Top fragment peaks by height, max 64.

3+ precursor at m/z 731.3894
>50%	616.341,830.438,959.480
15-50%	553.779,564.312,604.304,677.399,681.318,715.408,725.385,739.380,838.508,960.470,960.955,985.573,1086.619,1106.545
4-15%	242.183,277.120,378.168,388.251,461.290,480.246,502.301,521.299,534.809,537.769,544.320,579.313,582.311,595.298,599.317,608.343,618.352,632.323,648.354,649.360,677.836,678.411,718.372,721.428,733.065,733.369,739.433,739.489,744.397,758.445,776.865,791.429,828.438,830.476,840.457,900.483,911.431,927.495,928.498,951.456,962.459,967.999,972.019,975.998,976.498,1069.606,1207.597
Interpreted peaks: 959.480 is y9, 616.341 is y6, 715.408 is y7, 838.508 is b8, 1106.545 is y10, 985.573 is b9, 1086.619 is b10, 739.380 is b13++, 725.385 is precursor-H2O+++, 604.304 is y11++, 553.779 is y10++, 677.836 is y12++, 534.809 is b10-H2O++, 1207.597 is y11, 502.301 is y5, 1069.606 is b10-NH3, 608.343 is b11-H2O++, 976.498 is y18++ iso1, 599.317 is y6-NH3, 739.433 is b7, 388.251 is y4, 975.998 is y18++, 721.428 is b7-H2O, 718.372 is y13-H2O++, 480.246 is y9++, 595.298 is y11-H2O++, 242.183 is b2
Peptide call: IKPVVDSVFTFDEVNNAIGK
How sure: 0.98
Also possible: nothing close
Mods: none; Monoisotopic mass: 2191.1525 Da; Precursor mass error: -2.8 ppm; Protein: Enoyl reductase (ER) domain-containing protein (XAT740_LOCUS16119, A0A814L2V3)

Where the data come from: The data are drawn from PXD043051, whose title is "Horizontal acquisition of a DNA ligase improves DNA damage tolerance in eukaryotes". Taxonomy: Adineta vaga. Sample conditions: material: whole animal soluble protein extract. Proteins were proteolysed with trypsin. The mass spectrometer was timsTOF Pro.